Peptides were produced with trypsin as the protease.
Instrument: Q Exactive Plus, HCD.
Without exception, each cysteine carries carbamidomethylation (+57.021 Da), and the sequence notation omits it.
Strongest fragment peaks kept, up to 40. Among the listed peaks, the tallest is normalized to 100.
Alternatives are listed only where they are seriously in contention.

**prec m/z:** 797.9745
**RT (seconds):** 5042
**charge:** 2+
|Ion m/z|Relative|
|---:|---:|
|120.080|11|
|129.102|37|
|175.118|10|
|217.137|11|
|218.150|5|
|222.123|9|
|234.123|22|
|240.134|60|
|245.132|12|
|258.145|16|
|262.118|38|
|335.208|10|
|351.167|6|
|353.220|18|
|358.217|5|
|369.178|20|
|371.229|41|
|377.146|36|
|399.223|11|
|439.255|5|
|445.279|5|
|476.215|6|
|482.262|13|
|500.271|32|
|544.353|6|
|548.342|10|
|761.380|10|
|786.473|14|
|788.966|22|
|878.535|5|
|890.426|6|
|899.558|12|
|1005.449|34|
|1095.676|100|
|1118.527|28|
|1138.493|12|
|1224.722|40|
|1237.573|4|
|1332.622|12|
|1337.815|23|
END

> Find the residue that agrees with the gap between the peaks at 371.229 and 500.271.
The residue matching the gap of 129.042 is glutamate (E), residue mass 129.043.

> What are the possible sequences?
EKIEPVIEIVNIAK
Conf.: secure
Close rivals: none found

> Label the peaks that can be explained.
y1-H2O at 129.10; y2 at 218.15; b2-H2O at 240.13; b2 at 258.15; b3-H2O at 353.22; b3 at 371.23; int IEPV at 439.26; y4 at 445.28; b4-H2O at 482.26; b4 at 500.27; y5 at 544.35; y10^2 at 548.34; y7 at 786.47; parent-H2O^2 at 788.97; y8 at 899.56; y10 at 1095.68; y11 at 1224.72; y12 at 1337.82
Likely co-fragmented peptide: NFDVLDEETGLADR, 2+, precursor 797.37. Ions: y1 at 175.12; b2 at 262.12; b3 at 377.15; b4 at 476.22; y7 at 761.38; y8 at 890.43; y9 at 1005.45; y12 at 1332.62